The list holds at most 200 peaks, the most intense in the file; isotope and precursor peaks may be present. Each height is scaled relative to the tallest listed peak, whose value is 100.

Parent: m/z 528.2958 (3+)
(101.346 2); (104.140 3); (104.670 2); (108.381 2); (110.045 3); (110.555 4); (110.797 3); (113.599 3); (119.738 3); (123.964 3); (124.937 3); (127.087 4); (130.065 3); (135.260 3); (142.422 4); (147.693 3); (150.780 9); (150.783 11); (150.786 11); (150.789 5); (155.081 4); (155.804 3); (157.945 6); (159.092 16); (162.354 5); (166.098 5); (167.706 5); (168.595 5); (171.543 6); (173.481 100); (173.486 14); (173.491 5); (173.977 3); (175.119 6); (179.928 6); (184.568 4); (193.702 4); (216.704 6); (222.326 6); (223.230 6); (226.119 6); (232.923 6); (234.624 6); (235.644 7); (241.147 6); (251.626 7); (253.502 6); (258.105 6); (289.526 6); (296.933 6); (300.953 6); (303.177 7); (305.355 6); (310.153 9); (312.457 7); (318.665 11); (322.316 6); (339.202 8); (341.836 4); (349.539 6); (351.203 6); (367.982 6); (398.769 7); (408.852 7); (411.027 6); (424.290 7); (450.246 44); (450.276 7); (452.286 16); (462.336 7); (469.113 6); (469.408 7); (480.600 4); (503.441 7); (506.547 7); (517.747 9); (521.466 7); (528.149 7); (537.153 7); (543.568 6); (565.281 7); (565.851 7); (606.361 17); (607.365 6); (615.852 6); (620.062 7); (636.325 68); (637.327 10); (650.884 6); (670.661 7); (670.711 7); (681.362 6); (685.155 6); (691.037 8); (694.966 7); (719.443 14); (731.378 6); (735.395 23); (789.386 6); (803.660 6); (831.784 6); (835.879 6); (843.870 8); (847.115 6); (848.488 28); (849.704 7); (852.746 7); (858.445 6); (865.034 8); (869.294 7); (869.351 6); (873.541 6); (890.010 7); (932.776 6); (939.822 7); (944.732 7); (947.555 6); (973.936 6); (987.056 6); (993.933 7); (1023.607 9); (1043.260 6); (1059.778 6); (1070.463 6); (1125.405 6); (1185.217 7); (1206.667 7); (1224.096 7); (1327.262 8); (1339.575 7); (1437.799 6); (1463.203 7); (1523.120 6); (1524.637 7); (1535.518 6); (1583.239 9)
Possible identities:
1. IPQIPGLEVWFQR (0.99)
Theoretical neutral mass: 1581.8667 Da | Mass error: -0.7 ppm | Share of listed intensity explained: 27% | Bond coverage: 9 of 12 | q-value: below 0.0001 | Organism: Chlamydomonas reinhardtii | Measured neutral mass: 1581.866 Da | Residues the ladder does not order: I1-Q3, P5-G6
Assigned peaks:
mz,ion
175.119,y1
303.177,y2
450.246,y3
636.325,y4
318.665,y4^2
735.395,y5
339.202,b3
452.286,b4
606.361,b6
719.443,b7
848.488,b8
947.555,b9
310.153,y4-NH3^2
424.290,a4
159.092,imm W
607.365,b6 M+1
637.327,y4 M+1

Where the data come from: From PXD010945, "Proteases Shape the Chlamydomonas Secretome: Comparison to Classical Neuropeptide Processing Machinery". organism=Chlamydomonas reinhardtii. The sample: material: soluble secretome of mating gametes; extract: SDS-PAGE gel slice, tryptic digest. Protease for the digest: trypsin. Spectra from Orbitrap Fusion, fragmentation method HCD.